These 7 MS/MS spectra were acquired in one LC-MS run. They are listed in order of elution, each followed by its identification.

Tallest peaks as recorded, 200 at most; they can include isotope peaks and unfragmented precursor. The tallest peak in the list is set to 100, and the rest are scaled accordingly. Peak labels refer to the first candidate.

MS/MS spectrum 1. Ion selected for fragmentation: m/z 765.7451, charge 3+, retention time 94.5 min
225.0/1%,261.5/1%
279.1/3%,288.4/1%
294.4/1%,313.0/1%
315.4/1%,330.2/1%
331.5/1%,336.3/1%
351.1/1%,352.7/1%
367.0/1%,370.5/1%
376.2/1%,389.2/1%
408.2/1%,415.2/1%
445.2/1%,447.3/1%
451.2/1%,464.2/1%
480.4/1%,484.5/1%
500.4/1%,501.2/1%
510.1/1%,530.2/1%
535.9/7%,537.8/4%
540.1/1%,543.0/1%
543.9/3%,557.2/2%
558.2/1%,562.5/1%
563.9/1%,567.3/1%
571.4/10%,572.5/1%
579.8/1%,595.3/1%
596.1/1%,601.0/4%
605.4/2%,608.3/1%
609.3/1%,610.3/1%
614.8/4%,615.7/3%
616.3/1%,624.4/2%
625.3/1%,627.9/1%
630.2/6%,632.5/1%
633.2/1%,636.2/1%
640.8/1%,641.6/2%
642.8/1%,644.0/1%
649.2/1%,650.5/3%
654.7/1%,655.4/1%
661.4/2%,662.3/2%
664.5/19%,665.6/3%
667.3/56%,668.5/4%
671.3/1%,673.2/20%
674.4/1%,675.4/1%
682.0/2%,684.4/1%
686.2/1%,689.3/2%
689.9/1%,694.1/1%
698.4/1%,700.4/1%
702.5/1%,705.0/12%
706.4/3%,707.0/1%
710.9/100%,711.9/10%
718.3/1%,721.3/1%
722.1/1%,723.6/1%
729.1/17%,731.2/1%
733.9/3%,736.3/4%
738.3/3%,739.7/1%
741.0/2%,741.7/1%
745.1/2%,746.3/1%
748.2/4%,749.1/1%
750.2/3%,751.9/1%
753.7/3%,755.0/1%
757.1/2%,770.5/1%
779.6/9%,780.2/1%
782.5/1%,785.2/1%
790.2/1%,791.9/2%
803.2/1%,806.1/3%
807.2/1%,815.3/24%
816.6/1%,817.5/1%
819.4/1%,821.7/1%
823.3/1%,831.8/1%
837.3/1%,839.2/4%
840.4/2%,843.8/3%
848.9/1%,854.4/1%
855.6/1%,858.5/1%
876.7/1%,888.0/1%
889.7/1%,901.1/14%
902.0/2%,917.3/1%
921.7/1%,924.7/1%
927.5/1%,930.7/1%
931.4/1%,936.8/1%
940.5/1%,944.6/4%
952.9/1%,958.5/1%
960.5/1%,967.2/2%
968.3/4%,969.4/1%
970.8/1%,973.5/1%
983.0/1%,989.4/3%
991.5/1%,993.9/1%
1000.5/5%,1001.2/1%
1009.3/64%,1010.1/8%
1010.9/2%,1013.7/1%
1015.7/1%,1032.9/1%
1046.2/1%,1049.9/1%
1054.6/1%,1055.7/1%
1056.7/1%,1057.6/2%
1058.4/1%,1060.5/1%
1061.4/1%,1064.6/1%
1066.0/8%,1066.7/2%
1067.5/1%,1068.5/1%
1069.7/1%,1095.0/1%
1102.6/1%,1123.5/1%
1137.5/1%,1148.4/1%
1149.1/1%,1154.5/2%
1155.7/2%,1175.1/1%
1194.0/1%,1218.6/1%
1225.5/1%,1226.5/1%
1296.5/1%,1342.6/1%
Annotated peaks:
m/z 1009.3: b16++
m/z 667.3: y6
m/z 815.3: b12++
m/z 673.2: a2
m/z 664.5: b9++
m/z 729.1: b10++
m/z 901.1: b14++
m/z 571.4: b7++
m/z 779.6: b11++
m/z 535.9: b6++
m/z 839.2: y8
m/z 944.6: b15++
m/z 968.3: y9
m/z 614.8: b8++
m/z 279.1: y2
m/z 738.3: y7
m/z 840.4: y8 iso1
m/z 969.4: y9 iso1
Putative IDs:
1. [TMT6plex]-K[TMT6plex]NGQLAASVETAGDSELF, 99%
Species: Homo sapiens
Cleavage: one end was not made by the enzyme

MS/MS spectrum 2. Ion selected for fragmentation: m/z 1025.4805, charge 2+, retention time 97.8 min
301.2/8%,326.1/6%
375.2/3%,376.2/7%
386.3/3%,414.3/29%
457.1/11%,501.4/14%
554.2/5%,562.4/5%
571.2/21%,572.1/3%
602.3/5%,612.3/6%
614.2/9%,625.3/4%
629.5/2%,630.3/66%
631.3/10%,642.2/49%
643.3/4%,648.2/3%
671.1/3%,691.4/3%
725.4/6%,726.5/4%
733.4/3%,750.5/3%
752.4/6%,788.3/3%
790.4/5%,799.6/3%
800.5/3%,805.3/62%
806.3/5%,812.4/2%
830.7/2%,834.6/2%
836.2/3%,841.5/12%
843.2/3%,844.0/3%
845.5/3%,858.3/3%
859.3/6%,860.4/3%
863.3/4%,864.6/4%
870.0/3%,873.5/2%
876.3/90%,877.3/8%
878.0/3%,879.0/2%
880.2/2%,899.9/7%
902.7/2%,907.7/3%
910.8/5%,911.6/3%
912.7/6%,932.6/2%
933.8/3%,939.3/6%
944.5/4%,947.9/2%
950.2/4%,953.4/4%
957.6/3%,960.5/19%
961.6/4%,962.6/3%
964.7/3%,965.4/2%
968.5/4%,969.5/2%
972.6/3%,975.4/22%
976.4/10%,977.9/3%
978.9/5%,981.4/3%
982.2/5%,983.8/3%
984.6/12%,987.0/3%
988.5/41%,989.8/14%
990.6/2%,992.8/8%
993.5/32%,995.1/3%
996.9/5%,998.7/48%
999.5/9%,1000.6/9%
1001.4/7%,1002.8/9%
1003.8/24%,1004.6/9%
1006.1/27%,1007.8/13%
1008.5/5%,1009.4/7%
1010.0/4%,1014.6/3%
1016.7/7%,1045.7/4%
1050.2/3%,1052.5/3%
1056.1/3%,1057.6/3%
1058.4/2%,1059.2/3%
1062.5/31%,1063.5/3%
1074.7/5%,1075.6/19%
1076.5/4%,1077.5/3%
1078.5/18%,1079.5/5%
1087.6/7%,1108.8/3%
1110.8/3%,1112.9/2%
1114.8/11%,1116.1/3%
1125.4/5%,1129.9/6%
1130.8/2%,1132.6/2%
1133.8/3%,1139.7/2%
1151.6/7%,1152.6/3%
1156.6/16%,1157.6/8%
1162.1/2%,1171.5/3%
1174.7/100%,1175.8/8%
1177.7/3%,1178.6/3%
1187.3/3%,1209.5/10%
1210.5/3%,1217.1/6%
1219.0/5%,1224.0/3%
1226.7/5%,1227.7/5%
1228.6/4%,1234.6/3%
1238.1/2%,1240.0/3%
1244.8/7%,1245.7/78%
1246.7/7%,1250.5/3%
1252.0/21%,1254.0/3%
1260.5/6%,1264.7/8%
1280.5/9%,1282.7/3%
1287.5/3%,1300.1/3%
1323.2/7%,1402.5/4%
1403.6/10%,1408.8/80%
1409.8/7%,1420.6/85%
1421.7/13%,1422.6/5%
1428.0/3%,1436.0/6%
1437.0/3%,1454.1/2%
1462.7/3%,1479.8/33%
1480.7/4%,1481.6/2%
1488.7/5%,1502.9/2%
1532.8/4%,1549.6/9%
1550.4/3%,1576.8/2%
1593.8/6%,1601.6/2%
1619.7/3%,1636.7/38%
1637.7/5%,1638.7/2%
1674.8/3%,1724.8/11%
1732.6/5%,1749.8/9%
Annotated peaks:
m/z 1174.7: b9
m/z 876.3: y7
m/z 1420.6: y12
m/z 1408.8: b11
m/z 1245.7: b10
m/z 630.3: b4
m/z 805.3: y6
m/z 642.2: y5
m/z 988.5: b7
m/z 1636.7: y14
m/z 1479.8: b12
m/z 1062.5: y9
m/z 414.3: b2
m/z 975.4: y8
m/z 571.2: y4
m/z 960.5: a7
m/z 1075.6: b8
m/z 1156.6: b9-H2O
m/z 501.4: b3
m/z 1421.7: y12 iso1
m/z 841.5: b6
m/z 457.1: y3
m/z 1724.8: b14
m/z 631.3: b4 iso1
m/z 1209.5: y10
m/z 976.4: y8 iso1
m/z 1403.6: y12-NH3
m/z 1749.8: y15
m/z 1549.6: y13
m/z 301.2: b1
m/z 1175.8: b9 iso1
m/z 877.3: y7 iso1
m/z 1409.8: b11 iso1
m/z 1246.7: b10 iso1
m/z 859.3: y7-NH3
m/z 612.3: b4-H2O
m/z 1593.8: b13
m/z 326.1: y2
m/z 1637.7: y14 iso1
m/z 806.3: y6 iso1
m/z 554.2: y4-NH3
m/z 643.3: y5 iso1
m/z 1076.5: b8 iso1
m/z 1480.7: b12 iso1
m/z 1057.6: b8-H2O
m/z 1619.7: y14-NH3
m/z 572.1: y4 iso1
m/z 858.3: y7-H2O
m/z 386.3: a2
m/z 1063.5: y9 iso1
m/z 1210.5: y10 iso1
m/z 860.4: y7-NH3 iso1
m/z 788.3: y6-NH3
m/z 1462.7: b12-NH3
m/z 1058.4: b8-H2O iso1
m/z 1576.8: b13-NH3
Putative IDs:
1. [TMT6plex]-AISEPNFSVAYANMC[Trioxidation]R, 90%
Species: Homo sapiens

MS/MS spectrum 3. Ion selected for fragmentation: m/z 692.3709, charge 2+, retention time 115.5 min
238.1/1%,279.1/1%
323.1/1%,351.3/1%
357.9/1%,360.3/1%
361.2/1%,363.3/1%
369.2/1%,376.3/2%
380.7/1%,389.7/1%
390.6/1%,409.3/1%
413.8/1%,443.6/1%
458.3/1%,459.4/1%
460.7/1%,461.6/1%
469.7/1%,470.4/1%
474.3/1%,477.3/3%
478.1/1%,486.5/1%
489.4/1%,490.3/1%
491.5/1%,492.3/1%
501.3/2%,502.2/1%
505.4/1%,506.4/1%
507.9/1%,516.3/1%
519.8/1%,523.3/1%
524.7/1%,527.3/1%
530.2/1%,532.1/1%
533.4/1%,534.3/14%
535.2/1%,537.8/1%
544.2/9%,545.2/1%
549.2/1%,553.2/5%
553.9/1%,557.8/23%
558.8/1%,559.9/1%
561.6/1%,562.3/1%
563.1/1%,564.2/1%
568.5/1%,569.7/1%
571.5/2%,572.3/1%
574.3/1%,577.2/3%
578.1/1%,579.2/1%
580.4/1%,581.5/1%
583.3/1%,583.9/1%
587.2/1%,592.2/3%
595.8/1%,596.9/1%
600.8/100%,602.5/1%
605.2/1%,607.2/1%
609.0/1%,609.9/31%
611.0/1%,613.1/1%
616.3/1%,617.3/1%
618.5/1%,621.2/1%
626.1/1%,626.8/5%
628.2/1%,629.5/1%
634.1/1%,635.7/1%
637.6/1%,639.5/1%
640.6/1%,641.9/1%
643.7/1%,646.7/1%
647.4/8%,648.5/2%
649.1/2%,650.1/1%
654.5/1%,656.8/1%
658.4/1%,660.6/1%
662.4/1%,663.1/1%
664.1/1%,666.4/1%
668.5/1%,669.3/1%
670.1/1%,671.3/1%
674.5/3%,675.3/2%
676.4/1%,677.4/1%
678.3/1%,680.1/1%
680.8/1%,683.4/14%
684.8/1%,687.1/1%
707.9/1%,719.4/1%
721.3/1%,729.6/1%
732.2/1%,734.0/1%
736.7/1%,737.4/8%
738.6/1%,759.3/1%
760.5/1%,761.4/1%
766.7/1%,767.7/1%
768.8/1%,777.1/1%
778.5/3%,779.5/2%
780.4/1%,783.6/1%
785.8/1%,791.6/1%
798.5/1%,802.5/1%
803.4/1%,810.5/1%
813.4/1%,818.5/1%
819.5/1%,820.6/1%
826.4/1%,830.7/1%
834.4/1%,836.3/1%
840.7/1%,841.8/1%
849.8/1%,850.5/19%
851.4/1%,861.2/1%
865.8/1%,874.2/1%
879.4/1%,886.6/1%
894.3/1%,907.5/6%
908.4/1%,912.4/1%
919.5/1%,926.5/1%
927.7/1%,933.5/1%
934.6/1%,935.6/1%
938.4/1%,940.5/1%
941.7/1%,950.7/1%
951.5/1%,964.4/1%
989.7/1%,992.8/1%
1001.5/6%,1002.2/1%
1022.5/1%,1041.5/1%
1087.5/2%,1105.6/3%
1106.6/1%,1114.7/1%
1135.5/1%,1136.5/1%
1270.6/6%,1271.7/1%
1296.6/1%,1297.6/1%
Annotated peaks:
m/z 850.5: b5
m/z 534.3: y5
m/z 683.4: prec-H2O++
m/z 647.4: y6
m/z 737.4: b4
m/z 907.5: b6
m/z 477.3: y4
m/z 1105.6: b8
m/z 1087.5: b8-H2O
m/z 648.5: y6 iso1
m/z 535.2: y5 iso1
m/z 851.4: b5 iso1
m/z 478.1: y4 iso1
m/z 908.4: b6 iso1
m/z 1106.6: b8 iso1
Putative IDs:
1. [TMT6plex]-QESYLGPTLF, 99%
Species: Homo sapiens
Cleavage: one end was not made by the enzyme

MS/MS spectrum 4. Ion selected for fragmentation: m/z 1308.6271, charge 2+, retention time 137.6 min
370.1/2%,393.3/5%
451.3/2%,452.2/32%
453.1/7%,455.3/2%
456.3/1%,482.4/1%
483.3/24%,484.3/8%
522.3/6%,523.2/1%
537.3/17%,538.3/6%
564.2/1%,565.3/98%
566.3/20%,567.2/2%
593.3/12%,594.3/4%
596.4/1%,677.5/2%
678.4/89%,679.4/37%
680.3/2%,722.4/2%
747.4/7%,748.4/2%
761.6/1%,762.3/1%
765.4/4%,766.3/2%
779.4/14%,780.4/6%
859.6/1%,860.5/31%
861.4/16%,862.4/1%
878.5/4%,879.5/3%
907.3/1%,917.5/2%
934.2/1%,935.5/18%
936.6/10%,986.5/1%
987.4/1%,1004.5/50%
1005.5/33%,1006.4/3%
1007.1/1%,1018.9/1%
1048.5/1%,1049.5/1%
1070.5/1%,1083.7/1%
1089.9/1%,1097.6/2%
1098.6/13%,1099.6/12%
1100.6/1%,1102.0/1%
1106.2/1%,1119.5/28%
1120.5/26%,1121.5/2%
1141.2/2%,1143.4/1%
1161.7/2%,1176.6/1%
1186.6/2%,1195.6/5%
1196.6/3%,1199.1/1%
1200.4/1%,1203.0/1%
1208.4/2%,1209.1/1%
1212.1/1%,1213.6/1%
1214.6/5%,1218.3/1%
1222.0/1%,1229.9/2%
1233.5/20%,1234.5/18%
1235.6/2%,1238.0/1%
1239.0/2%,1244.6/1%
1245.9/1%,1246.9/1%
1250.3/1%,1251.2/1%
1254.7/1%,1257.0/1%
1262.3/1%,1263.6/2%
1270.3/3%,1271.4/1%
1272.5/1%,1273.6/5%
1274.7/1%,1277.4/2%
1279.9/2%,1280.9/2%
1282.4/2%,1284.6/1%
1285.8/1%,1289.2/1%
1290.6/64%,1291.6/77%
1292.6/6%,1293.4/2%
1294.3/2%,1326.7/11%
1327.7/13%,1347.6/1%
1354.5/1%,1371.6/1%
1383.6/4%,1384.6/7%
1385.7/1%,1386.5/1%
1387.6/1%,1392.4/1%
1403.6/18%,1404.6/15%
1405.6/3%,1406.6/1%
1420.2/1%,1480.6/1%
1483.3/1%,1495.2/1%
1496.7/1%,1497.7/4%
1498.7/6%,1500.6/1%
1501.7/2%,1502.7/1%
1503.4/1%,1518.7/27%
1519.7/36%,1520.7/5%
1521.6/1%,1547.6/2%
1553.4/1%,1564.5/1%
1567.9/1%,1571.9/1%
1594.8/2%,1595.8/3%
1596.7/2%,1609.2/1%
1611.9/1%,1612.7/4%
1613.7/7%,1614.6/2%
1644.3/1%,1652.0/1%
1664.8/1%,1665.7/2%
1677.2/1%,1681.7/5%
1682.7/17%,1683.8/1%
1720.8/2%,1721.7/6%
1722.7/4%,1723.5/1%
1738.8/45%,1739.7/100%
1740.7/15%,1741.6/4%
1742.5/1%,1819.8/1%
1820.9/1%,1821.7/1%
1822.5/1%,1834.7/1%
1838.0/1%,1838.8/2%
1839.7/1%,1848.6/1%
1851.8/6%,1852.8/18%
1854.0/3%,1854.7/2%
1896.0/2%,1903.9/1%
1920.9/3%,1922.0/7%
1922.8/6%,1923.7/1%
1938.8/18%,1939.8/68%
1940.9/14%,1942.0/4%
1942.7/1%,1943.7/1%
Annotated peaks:
m/z 565.3: b3
m/z 678.4: b4
m/z 1290.6: y12
m/z 1004.5: y9
m/z 1738.8: y16
m/z 679.4: b4 iso1
m/z 1005.5: y9 iso1
m/z 452.2: b2
m/z 860.5: b6-H2O
m/z 1119.5: y10
m/z 1518.7: y14
m/z 566.3: b3 iso1
m/z 1233.5: y11
m/z 935.5: b7
m/z 1234.5: y11 iso1
m/z 1403.6: y13
m/z 1938.8: y18
m/z 537.3: a3
m/z 861.4: b6-H2O iso1
m/z 1404.6: y13 iso1
m/z 779.4: y7
m/z 1098.6: b8
m/z 593.3: y5
m/z 1326.7: b10
m/z 936.6: b7 iso1
m/z 453.1: b2 iso1
m/z 747.4: b5-H2O
m/z 522.3: y4
m/z 1851.8: y17
m/z 1721.7: y16-NH3
m/z 780.4: y7 iso1
m/z 1681.7: y15
m/z 1195.6: b9-H2O
m/z 393.3: y3
m/z 1273.6: y12-NH3
m/z 1612.7: b13
m/z 878.5: b6
m/z 594.3: y5 iso1
m/z 1497.7: b12
m/z 765.4: b5
m/z 1722.7: y16-NH3 iso1
m/z 1383.6: b11
m/z 1595.8: b13-NH3
m/z 879.5: b6 iso1
m/z 1920.9: y18-H2O
m/z 722.4: y6
m/z 1594.8: b13-H2O
m/z 1596.7: b13-NH3 iso1
m/z 917.5: b7-H2O
m/z 766.3: b5 iso1
m/z 523.2: y4 iso1
m/z 1274.7: y12-NH3 iso1
Putative IDs:
1. [TMT6plex]-AC[Trioxidation]LISLGYDIGNDPQGEAEFAR, 85%
2. something unlisted, 15%
Species: Homo sapiens

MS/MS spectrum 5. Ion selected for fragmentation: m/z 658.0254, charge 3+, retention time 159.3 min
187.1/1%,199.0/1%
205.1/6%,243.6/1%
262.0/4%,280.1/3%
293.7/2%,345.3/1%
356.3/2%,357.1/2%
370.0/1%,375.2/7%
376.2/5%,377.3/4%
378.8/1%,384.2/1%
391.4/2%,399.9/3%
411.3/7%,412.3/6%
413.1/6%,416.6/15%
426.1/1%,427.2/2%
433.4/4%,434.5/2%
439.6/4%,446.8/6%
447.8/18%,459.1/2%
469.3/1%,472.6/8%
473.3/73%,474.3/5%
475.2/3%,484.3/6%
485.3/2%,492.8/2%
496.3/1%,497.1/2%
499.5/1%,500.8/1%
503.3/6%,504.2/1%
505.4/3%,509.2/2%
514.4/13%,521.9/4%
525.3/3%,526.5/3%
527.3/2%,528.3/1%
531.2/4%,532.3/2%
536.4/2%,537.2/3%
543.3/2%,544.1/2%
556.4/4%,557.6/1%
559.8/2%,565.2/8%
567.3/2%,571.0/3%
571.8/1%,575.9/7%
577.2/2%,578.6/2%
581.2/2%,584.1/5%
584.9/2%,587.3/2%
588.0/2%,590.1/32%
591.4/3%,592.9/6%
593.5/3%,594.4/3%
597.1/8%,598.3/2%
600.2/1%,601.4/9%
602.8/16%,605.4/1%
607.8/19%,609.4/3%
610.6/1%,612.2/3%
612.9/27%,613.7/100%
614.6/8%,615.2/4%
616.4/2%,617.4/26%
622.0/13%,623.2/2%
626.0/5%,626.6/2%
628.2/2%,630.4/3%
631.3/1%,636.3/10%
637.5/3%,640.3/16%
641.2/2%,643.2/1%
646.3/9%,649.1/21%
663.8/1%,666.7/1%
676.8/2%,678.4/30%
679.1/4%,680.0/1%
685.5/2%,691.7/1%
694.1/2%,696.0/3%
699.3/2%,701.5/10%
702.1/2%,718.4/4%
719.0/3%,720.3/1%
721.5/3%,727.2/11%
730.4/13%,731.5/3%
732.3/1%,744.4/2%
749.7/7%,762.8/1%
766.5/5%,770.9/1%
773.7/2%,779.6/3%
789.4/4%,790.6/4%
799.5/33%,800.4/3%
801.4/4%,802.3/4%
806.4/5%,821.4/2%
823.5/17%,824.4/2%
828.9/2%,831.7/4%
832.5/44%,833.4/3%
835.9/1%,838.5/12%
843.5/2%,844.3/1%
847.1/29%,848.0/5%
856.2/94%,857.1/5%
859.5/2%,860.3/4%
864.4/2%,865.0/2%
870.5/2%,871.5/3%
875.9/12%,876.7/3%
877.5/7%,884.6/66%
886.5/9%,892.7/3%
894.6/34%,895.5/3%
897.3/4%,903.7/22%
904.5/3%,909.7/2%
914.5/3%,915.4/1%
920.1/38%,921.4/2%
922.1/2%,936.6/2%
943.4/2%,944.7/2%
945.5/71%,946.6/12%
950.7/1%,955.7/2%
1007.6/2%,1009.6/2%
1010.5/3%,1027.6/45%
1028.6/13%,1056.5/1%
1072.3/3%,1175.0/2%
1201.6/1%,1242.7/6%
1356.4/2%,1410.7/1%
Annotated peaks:
m/z 856.2: b13++
m/z 473.3: b6++
m/z 945.5: b6
m/z 884.6: b14++
m/z 1027.6: y10
m/z 832.5: b5
m/z 920.1: b15++
m/z 799.5: b12++
m/z 678.4: b10++
m/z 847.1: b13-H2O++
m/z 612.9: b9-H2O++
m/z 617.4: y6
m/z 730.4: y7
m/z 622.0: b9++
m/z 1028.6: y10 iso1
m/z 946.6: b6 iso1
m/z 701.5: b4
m/z 565.2: b8++
m/z 375.2: y4
m/z 503.3: y5
m/z 1242.7: b9
m/z 205.1: y2
m/z 731.5: y7 iso1
m/z 833.4: b5 iso1
m/z 504.2: y5 iso1
Putative IDs:
1. [TMT6plex]-QLTEMLPSILNQLGAD, 90%
Species: Homo sapiens
Cleavage: one end was not made by the enzyme

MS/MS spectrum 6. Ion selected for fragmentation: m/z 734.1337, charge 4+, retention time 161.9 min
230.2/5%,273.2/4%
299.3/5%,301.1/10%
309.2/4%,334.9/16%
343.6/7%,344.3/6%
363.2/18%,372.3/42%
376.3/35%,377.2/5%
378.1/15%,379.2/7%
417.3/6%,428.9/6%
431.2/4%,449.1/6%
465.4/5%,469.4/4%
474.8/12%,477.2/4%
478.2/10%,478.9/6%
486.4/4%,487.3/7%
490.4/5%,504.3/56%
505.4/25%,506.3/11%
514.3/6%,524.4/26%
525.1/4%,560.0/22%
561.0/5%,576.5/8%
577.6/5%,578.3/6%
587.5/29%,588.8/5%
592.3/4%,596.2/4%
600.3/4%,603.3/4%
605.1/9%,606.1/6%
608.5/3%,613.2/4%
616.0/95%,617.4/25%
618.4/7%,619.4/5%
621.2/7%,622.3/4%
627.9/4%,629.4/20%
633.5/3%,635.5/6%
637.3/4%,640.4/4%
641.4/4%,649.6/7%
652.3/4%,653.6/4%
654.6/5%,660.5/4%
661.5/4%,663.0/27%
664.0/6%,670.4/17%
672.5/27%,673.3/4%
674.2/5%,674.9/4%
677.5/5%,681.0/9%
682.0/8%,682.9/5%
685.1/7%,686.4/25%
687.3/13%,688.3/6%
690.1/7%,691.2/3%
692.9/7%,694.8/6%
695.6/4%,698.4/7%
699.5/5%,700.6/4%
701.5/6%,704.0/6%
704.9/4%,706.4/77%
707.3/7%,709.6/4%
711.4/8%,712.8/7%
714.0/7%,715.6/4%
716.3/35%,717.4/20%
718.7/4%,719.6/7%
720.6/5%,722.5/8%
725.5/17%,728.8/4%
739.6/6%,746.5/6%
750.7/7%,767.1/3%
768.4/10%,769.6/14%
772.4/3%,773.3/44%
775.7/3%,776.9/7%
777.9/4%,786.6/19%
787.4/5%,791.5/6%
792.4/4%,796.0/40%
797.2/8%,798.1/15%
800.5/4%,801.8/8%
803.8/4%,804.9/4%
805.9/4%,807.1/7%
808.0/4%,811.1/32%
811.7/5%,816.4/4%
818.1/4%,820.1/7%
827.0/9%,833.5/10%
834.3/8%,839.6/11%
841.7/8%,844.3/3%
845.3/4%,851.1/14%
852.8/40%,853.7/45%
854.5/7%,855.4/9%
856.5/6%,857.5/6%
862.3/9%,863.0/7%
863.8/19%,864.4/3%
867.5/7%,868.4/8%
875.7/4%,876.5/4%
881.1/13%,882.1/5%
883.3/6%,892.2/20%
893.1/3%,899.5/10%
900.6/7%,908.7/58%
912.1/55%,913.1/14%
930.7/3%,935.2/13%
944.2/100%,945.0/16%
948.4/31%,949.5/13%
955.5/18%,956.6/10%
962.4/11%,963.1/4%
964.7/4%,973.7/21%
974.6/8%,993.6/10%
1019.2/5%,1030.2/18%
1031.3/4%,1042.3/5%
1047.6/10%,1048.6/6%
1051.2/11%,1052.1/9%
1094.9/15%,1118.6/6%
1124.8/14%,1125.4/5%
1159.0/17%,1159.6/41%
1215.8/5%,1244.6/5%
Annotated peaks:
m/z 944.2: y14++
m/z 616.0: y8++
m/z 908.7: y13++
m/z 504.3: y2
m/z 796.0: b13++
m/z 852.8: b14++
m/z 376.3: y1
m/z 948.4: b7
m/z 672.5: y9++
m/z 686.4: b5
m/z 505.4: y2 iso1
m/z 617.4: y3
m/z 786.6: y11++
m/z 1159.0: b19++
m/z 1094.9: b18++
m/z 1124.8: y17++
m/z 851.1: y12++
m/z 949.5: b7 iso1
m/z 687.3: b5 iso1
m/z 881.1: b15++
m/z 1051.2: y16++
m/z 962.4: b16++
m/z 1047.6: b8
m/z 993.6: y15++
m/z 833.5: b6
m/z 618.4: y3 iso1
m/z 746.5: y4
m/z 1118.6: b9
m/z 1048.6: b8 iso1
m/z 514.3: b3
m/z 377.2: y1 iso1
Putative IDs:
1. [TMT6plex]-VGQTAFDVADEDILGYLEELQK[TMT6plex], carrying a sodium ion in place of a proton (+21.982 Da) at an undetermined site, 90%
Species: Homo sapiens

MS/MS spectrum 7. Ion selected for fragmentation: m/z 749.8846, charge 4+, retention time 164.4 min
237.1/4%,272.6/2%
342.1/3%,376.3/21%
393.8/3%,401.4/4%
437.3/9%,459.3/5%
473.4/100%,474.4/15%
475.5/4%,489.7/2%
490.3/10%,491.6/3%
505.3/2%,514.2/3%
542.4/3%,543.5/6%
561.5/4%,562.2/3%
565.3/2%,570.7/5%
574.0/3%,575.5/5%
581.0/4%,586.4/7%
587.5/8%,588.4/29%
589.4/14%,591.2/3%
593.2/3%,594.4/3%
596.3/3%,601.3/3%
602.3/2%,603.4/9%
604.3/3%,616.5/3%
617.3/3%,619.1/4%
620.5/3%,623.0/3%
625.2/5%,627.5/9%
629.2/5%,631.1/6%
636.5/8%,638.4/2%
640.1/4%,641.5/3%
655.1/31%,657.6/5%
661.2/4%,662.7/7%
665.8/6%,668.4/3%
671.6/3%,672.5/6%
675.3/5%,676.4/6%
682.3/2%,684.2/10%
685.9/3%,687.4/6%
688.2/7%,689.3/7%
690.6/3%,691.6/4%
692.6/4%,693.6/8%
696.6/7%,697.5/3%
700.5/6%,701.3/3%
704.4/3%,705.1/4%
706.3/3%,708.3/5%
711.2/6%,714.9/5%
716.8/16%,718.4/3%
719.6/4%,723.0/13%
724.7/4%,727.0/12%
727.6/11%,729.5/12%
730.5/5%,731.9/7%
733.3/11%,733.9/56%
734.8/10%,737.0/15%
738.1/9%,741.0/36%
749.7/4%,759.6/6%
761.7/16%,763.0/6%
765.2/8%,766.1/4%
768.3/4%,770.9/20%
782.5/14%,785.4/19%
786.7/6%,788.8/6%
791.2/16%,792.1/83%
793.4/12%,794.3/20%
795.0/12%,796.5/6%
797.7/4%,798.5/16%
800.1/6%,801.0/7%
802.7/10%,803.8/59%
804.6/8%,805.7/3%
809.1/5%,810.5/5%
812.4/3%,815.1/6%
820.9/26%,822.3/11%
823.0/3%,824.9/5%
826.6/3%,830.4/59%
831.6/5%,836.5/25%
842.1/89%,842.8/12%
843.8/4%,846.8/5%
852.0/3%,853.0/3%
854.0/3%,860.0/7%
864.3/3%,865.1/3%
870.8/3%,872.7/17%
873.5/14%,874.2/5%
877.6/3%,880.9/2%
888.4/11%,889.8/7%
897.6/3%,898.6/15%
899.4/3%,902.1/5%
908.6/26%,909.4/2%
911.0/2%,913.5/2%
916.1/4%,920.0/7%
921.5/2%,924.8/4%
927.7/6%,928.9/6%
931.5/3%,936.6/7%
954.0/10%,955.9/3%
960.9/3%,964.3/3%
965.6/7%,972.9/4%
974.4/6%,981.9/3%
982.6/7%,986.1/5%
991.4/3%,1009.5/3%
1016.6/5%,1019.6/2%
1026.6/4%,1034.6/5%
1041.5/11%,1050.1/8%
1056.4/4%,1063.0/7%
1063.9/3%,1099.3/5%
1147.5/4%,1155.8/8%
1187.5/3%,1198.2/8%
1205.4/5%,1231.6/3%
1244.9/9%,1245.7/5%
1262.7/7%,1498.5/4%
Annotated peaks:
m/z 473.4: y2
m/z 588.4: y3
m/z 376.3: y1
m/z 785.4: b5
m/z 872.7: y13++
m/z 898.6: b6
m/z 474.4: y2 iso1
m/z 782.5: y5-H2O or b12-H2O++
m/z 589.4: y3 iso1
m/z 627.5: b9++
m/z 687.4: y4
m/z 1034.6: y7
m/z 1026.6: b7
m/z 899.4: b6 iso1
m/z 601.3: b3
Putative IDs:
1. [TMT6plex]-ELEALIQNLDNVVEDSM[Oxidation]LVDPK[TMT6plex] + a calcium ion in place of two protons (+37.947 Da) (site open), 90%
Species: Homo sapiens

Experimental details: The sample was sourced from Homo sapiens. The sample: fraction: 2. The peptides result from digestion with trypsin. Spectra were recorded on Orbitrap Fusion Lumos using CID fragmentation. Fragments were measured at unit resolution, so match them within 0.5 m/z.